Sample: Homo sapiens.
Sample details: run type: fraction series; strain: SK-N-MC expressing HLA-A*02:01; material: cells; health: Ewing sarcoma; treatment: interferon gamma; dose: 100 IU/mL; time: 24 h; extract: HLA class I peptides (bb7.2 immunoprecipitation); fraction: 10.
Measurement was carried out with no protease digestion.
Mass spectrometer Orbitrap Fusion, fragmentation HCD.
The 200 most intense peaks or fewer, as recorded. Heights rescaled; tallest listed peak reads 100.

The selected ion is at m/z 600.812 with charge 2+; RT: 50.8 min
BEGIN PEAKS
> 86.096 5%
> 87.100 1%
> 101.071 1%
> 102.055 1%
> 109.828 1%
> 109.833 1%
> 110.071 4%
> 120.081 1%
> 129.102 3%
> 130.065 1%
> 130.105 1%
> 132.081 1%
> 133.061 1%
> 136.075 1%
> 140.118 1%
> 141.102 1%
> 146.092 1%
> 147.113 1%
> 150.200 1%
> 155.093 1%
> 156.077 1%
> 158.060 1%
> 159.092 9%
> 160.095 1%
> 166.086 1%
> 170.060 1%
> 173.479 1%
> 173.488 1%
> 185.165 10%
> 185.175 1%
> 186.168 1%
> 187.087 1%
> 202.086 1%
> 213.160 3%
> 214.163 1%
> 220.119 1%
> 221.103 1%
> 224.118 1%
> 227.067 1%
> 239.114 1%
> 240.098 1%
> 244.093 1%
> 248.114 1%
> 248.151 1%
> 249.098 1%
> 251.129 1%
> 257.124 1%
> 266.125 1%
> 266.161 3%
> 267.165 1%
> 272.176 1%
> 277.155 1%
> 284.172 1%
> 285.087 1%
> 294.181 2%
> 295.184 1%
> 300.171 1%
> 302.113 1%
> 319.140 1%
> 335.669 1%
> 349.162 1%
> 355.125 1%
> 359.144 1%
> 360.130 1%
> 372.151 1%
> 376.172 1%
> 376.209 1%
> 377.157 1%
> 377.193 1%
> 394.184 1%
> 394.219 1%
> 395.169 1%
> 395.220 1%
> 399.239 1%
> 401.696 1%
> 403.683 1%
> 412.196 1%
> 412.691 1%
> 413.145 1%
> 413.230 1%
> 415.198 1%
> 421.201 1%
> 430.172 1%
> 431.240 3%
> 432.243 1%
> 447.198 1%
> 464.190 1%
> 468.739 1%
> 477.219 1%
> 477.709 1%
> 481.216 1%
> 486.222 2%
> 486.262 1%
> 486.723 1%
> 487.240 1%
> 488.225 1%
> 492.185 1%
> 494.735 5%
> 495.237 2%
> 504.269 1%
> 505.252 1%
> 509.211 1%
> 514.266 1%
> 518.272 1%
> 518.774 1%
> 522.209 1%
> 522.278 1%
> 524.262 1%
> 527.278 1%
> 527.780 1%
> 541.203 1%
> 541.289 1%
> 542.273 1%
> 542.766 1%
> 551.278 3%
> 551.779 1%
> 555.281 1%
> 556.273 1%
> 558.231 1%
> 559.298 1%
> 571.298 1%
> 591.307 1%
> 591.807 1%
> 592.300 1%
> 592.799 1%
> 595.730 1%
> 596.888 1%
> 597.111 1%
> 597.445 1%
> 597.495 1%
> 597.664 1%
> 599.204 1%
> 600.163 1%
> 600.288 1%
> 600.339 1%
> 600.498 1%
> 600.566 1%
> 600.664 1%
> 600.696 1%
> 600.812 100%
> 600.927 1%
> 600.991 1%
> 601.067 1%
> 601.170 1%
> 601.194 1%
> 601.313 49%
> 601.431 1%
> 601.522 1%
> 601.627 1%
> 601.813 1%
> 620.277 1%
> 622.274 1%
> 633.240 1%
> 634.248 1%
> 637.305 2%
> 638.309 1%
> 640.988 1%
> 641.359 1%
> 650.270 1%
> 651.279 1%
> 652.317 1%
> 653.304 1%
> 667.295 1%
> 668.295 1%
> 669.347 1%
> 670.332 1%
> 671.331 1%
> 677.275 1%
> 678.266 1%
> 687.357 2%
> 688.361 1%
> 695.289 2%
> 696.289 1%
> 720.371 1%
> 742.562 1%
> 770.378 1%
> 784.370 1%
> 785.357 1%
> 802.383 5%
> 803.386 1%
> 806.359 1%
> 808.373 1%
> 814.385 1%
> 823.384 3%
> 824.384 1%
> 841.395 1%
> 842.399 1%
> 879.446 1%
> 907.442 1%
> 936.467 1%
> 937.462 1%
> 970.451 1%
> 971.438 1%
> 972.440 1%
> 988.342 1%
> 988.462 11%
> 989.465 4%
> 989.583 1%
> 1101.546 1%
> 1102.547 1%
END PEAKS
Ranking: {"VLWDQQHKF": "confident"}
Chemical formula: C57H81N15O14
Calculated monoisotopic mass: 1199.6087 Da
Backbone bonds with an ion: 8 of 8
Protein's organism: Homo sapiens
Residues the ladder does not order: none
Matched peaks: 166.086 (y1+), 294.181 (y2+), 431.240 (y3+), 559.298 (y4+), 687.357 (y5+), 802.383 (y6+), 401.696 (y6++), 988.462 (y7+), 494.735 (y7++), 1101.546 (y8+), 551.278 (y8++), 213.160 (b2+), 399.239 (b3+), 514.266 (b4+), 770.378 (b6+), 907.442 (b7+), 518.272 (b8++), 277.155 (y2-NH3+), 413.230 (y3-H2O+), 541.289 (y4-H2O+), 542.273 (y4-NH3+), 670.332 (y5-NH3+), 335.669 (y5-NH3++), 784.370 (y6-H2O+), 785.357 (y6-NH3+), 970.451 (y7-H2O+), 971.438 (y7-NH3+), 486.222 (y7-NH3++), 542.766 (y8-NH3++), 185.165 (a2+), 879.446 (a7+), 591.807 (p-H2O++), 592.300 (p-NH3++), 600.812 (p++), 244.093 (int DQ), 257.124 (int QQ), 266.125 (int QH), 266.161 (int HK), 272.176 (int LW-CO), 300.171 (int LW), 302.113 (int WD), 372.151 (int DQQ), 394.184 (int QQH), 394.219 (int QHK), 415.198 (int LWD), 430.172 (int WDQ), 509.211 (int DQQH), 522.278 (int QQHK), 558.231 (int WDQQ), 86.096 (immonium L/I), 101.071 (immonium Q), 110.071 (immonium H), 120.081 (immonium F), 159.092 (immonium W), 87.100 (immonium L/I isotope), 160.095 (immonium W isotope), 186.168 (a2+ isotope), 214.163 (b2+ isotope), 267.165 (int HK isotope), 295.184 (y2+ isotope), 432.243 (y3+ isotope), 486.723 (y7-NH3++ isotope), 495.237 (y7++ isotope), 518.774 (b8++ isotope), 551.779 (y8++ isotope), 592.799 (p-NH3++ isotope), 671.331 (y5-NH3+ isotope), 688.361 (y5+ isotope), 803.386 (y6+ isotope), 972.440 (y7-NH3+ isotope), 989.465 (y7+ isotope), 1102.547 (y8+ isotope)